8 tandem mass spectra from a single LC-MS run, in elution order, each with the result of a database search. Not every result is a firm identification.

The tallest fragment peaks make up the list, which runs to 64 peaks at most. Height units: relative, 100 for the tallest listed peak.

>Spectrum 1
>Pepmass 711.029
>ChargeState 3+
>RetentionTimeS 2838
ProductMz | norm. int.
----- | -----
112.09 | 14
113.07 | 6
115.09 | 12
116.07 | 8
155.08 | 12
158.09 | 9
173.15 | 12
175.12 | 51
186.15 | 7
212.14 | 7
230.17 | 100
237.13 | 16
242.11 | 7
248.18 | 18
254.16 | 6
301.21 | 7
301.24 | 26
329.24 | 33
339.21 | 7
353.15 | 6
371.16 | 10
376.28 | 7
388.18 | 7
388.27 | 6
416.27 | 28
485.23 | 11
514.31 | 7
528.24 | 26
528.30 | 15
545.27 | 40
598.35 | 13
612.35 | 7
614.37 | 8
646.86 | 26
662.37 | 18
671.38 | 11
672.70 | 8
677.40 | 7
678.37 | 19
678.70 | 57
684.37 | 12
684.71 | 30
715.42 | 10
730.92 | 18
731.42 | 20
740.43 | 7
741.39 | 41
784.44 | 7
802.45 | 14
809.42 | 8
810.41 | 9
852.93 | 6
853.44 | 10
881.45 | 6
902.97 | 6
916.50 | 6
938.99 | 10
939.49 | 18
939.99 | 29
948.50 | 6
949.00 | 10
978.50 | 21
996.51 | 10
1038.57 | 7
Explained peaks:
ion	m/z
y1	175.12
y5	545.27
y7	741.39
b1	329.24
b2	416.27
b4	614.37
b5	715.42
b6	802.45
b8++	528.30
b10++	612.35
y1-NH3	158.09
y5-NH3	528.24
y8-H3PO4	810.41
y9-H3PO4	881.45
y10-H3PO4	978.50
y16-H3PO4++	809.42
y17-H3PO4++	852.93
b6-H2O	784.44
b8-NH3	1038.57
b11-H3PO4++	646.86
a1	301.24
a2	388.27
precursor-H3PO4+++	678.37
internal PG	155.08
internal PGS	242.11
internal PR	254.16
internal PGSE	371.16
R-NH3 immonium	112.09
cleaved tag	230.17
y17-H3PO4++ 13C	853.44
Leading candidate: (+229.16)-VSPTTSPRPAS(+79.97)PVPGSER, probability 0.99
Bond coverage: 10 of 17

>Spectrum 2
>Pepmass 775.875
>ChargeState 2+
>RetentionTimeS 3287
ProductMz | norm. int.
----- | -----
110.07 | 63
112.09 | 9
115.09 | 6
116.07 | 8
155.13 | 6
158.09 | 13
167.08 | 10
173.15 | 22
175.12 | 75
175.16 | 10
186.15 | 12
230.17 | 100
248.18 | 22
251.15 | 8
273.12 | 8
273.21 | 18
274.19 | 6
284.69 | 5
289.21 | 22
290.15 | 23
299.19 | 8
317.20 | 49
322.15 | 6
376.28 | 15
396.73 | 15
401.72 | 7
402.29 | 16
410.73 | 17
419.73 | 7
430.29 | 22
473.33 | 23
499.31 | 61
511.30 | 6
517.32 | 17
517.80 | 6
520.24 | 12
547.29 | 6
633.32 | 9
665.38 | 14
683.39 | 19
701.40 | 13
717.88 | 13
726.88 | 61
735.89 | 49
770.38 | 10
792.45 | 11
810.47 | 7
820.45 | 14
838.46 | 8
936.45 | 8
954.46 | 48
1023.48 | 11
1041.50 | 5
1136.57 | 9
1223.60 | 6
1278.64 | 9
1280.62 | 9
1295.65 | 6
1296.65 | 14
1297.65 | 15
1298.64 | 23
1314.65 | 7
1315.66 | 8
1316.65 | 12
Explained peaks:
ion	m/z
y1	175.12
y2	290.15
y4	520.24
y5	633.32
y6	770.38
y8	954.46
b1	317.20
b2	430.29
y1-NH3	158.09
y2-NH3	273.12
y8-H2O	936.45
y9-H3PO4	1023.48
y10-H3PO4	1136.57
b3-H3PO4	499.31
b5-H3PO4	683.39
b6-H3PO4	820.45
b6-H3PO4++	410.73
b8-H3PO4++	517.80
a1	289.21
a2	402.29
precursor-H3PO4++	726.88
internal HL	251.15
internal PSH	322.15
H immonium	110.07
R-NH3 immonium	112.09
cleaved tag	230.17
Leading candidate: (+229.16)-SLS(+79.97)PSHLTEDR, probability 0.85; or (+229.16)-SLSPS(+79.97)HLTEDR, probability 0.15
Positional isomers that this scan does not fully resolve.
Bond coverage: 8 of 10

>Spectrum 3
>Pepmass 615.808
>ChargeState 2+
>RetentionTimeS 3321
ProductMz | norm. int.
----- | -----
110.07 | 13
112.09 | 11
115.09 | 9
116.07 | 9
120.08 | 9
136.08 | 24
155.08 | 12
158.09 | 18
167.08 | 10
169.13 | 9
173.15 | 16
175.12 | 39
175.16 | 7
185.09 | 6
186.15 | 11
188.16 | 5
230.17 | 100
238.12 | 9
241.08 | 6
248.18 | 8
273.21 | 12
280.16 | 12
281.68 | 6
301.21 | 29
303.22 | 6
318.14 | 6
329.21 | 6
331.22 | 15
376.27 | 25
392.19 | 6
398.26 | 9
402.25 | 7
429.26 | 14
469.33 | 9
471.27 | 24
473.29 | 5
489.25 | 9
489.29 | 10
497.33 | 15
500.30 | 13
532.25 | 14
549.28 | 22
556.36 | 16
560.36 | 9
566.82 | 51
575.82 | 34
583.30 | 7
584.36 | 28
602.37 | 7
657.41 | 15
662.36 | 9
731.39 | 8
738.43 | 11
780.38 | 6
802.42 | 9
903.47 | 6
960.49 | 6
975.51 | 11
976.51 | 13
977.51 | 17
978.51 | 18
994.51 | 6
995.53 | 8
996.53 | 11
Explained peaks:
ion	m/z
y1	175.12
y5	549.28
y6	662.36
b1	331.22
b2	402.25
y1-NH3	158.09
y5-NH3	532.25
y7-H3PO4	731.39
y8-H3PO4	802.42
b3-H3PO4	471.27
b4-H3PO4	584.36
b6-H3PO4	738.43
a1	303.22
precursor-H3PO4++	566.82
internal PGY	318.14
R-NH3 immonium	112.09
Y immonium	136.08
cleaved tag	230.17
Leading candidate: (+229.16)-TAS(+79.97)LPGYGR, probability 0.99
Bond coverage: 5 of 8

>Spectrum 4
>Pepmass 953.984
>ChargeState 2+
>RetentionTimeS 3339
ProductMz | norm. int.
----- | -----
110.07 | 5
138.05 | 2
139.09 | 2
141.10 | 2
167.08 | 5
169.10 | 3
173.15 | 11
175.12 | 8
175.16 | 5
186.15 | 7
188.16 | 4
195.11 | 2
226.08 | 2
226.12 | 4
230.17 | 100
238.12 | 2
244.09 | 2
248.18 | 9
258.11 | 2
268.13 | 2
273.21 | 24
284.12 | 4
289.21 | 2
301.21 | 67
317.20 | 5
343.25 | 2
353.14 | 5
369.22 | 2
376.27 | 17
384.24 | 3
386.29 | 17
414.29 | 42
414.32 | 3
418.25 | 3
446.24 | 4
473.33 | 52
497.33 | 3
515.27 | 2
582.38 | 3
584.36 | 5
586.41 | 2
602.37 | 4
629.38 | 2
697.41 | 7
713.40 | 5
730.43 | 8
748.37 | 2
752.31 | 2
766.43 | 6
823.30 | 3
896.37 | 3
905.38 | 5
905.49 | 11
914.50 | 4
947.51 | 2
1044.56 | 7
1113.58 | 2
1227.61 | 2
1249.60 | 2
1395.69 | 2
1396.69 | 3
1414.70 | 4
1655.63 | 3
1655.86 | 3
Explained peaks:
ion	m/z
y1	376.27
y2	473.33
y3	602.37
y4	730.43
b1	301.21
b2	414.29
b4	582.38
b5	697.41
y3-H2O	584.36
y4-NH3	713.40
y11-H3PO4	1395.69
b6-H3PO4	766.43
a1	273.21
a2	386.29
internal PA-CO	141.10
internal PA	169.10
internal DQ	244.09
internal QE	258.11
internal PAD	284.12
cleaved tag	230.17
y11-H3PO4 13C	1396.69
Leading candidate: (+229.16)-AIPADS(+79.97)PTDQEPK(+229.16), probability 0.95
Bond coverage: 8 of 12

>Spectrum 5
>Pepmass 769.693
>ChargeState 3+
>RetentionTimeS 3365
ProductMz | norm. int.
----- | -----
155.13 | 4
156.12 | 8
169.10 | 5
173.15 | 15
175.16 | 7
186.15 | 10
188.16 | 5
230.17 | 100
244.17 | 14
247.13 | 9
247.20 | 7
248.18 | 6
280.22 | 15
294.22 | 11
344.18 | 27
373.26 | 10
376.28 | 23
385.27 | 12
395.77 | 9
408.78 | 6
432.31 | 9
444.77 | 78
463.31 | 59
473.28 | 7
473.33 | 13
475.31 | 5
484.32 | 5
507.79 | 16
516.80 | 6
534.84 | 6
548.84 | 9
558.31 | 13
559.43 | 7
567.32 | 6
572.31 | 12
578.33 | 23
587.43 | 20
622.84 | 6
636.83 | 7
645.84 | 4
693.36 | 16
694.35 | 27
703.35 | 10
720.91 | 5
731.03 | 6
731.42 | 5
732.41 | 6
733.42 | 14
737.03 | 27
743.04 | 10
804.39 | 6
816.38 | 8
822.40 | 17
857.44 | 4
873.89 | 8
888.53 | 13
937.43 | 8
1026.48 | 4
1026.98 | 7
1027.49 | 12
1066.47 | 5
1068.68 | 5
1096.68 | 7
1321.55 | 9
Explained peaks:
ion	m/z
y1	376.28
y2	463.31
y3	578.33
b1	587.43
b1++	294.22
b8-H3PO4++	816.38
b9-H3PO4++	873.89
a1	559.43
precursor-H3PO4+++	737.03
cleaved tag	230.17
Leading candidate: (+229.16)-K(+229.16)YDY(+79.97)YYNT(+79.97)DSK(+229.16), probability 0.35; or (+229.16)-K(+229.16)YDYY(+79.97)YNT(+79.97)DSK(+229.16), probability 0.20; or (+229.16)-K(+229.16)YDYYY(+79.97)NT(+79.97)DSK(+229.16), probability 0.15; or (+229.16)-K(+229.16)Y(+79.97)DYYYNT(+79.97)DSK(+229.16), probability 0.05
Positional isomers that this scan does not fully resolve.

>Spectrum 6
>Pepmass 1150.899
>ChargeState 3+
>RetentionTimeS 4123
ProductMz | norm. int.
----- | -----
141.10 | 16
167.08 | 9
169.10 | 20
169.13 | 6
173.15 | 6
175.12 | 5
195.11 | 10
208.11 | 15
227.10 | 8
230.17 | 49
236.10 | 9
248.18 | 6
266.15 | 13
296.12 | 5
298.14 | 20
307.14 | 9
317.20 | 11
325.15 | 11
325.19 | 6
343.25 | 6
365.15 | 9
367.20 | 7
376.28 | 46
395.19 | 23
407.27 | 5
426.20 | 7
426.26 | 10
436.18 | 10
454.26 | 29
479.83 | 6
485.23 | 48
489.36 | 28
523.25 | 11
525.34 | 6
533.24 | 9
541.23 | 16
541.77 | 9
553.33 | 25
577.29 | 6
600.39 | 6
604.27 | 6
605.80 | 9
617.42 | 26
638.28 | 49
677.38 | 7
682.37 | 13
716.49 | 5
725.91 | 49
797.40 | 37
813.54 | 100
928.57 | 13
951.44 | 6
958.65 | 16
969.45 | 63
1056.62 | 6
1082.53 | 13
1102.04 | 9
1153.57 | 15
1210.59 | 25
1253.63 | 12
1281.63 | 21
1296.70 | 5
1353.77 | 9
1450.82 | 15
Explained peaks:
ion	m/z
y1	376.28
y2	489.36
y3	617.42
y4	716.49
y5	813.54
y5++	407.27
y6	928.57
y7	1056.62
y10	1353.77
y10++	677.38
y11	1450.82
y11++	725.91
b1	317.20
b2	454.26
b3	553.33
b4	682.37
b5	797.40
b7	969.45
b7++	485.23
b8	1082.53
b8++	541.77
b9	1153.57
b9++	577.29
b10	1210.59
b10++	605.80
b11	1281.63
y3-NH3	600.39
b7-H2O	951.44
a2	426.26
a3	525.34
a11	1253.63
internal AP-CO	141.10
internal AP	169.10
internal PP	195.11
internal PE	227.10
internal APP	266.15
internal PEA	298.14
internal PVQ	325.19
internal PEAP	395.19
internal PAEQ	426.20
internal PPAEQ	523.25
internal PAEQD	541.23
internal PPAEQD	638.28
cleaved tag	230.17
Leading candidate: (+229.16)-SHVEDGDIAGAPASS(+79.97)PEAPPAEQDPVQLK(+229.16), probability 0.80; or (+229.16)-SHVEDGDIAGAPAS(+79.97)SPEAPPAEQDPVQLK(+229.16), probability 0.20
Positional isomers that this scan does not fully resolve.

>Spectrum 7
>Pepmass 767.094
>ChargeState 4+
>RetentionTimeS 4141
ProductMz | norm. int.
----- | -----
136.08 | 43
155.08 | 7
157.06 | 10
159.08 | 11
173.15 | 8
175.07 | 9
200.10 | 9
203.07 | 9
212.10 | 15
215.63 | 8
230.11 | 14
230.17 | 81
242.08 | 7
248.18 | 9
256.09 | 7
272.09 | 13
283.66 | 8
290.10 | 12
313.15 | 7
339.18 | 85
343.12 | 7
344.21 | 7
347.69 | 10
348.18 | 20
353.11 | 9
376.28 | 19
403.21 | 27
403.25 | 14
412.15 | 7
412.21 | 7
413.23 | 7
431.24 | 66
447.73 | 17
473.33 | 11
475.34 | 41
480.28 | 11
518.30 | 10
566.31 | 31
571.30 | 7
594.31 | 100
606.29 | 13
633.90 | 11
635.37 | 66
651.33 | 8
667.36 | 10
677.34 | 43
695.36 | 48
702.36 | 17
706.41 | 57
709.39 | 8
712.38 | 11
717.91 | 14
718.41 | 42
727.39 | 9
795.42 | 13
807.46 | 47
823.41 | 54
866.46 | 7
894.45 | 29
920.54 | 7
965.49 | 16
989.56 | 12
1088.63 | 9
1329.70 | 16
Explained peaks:
ion	m/z
y2	475.34
y3	635.37
y4	706.41
y5	807.46
y6	920.54
y9++	651.33
b2	344.21
b3	431.24
b4	594.31
b5	695.36
b6	823.41
b7	894.45
b8	965.49
y7-H3PO4	989.56
y8-H3PO4	1088.63
b3-H2O	413.23
b5-H2O	677.34
a3	403.25
a4	566.31
a5	667.36
a6	795.42
a7	866.46
internal SA	159.08
internal SD-CO	175.07
internal QA	200.10
internal SD	203.07
internal TQ-H2O	212.10
internal TQ	230.11
internal SDS-H2O	272.09
internal SDS	290.10
internal C(+57.02)K(+229.16)	518.30
Y immonium	136.08
cleaved tag	230.17
Leading candidate: (+229.16)-GGSYTQAAS(+79.97)SDSAQGSDVS(+79.97)LTAC(+57.02)K(+229.16)V, probability 0.25; or (+229.16)-GGSYTQAASSDSAQGS(+79.97)DVS(+79.97)LTAC(+57.02)K(+229.16)V, probability 0.25; or (+229.16)-GGSYTQAASS(+79.97)DSAQGSDVS(+79.97)LTAC(+57.02)K(+229.16)V, probability 0.20; or (+229.16)-GGSYTQAASSDS(+79.97)AQGSDVS(+79.97)LTAC(+57.02)K(+229.16)V, probability 0.20
Positional isomers that this scan does not fully resolve.

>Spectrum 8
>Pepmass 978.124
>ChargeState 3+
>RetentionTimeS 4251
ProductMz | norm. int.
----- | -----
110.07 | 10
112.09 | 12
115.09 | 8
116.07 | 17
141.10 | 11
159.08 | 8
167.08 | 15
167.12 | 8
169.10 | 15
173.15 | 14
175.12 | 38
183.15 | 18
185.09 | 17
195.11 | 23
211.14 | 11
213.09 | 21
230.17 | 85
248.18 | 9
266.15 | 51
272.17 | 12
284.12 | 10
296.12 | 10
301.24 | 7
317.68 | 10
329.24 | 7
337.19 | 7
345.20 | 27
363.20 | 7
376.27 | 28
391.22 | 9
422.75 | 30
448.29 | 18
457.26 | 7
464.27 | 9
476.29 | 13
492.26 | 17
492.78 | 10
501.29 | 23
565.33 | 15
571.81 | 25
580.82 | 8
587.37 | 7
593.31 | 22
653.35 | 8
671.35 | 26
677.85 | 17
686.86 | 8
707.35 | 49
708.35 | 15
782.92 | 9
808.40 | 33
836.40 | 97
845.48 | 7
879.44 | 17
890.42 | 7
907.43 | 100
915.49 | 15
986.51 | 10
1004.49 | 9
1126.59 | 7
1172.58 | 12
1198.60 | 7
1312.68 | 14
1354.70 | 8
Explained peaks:
ion	m/z
y1	175.12
y4	565.33
b1	345.20
b2	492.26
b3	593.31
b4	707.35
b5	836.40
b6	907.43
b7	1004.49
b9	1172.58
y5-H3PO4++	317.68
y7-H3PO4++	422.75
a2	464.27
a5	808.40
a6	879.44
internal APP	266.15
internal PDA	284.12
internal APPA	337.19
internal PPAP	363.20
internal PHR	391.22
internal PPAPL	476.29
H immonium	110.07
R-NH3 immonium	112.09
cleaved tag	230.17
Leading candidate: (+229.16)-DFTNEAPPAPLPDASAS(+79.97)PLS(+79.97)PHRR, probability 0.80; or (+229.16)-DFTNEAPPAPLPDAS(+79.97)ASPLS(+79.97)PHRR, probability 0.15
Positional isomers that this scan does not fully resolve.

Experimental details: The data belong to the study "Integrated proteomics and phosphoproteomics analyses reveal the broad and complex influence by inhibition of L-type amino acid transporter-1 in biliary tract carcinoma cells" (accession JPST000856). The material is from Homo sapiens. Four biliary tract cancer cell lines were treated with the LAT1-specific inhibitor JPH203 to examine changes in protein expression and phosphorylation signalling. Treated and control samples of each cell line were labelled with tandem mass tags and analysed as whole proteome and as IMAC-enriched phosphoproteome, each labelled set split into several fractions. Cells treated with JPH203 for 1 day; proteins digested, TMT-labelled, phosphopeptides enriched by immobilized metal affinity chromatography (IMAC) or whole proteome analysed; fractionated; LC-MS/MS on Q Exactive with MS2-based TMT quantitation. Recorded for this sample: strain: HuCCT1; material: biliary tract cancer cells; extract: IMAC phosphopeptide enrichment. For digestion, trypsin was used. Spectra from Q Exactive.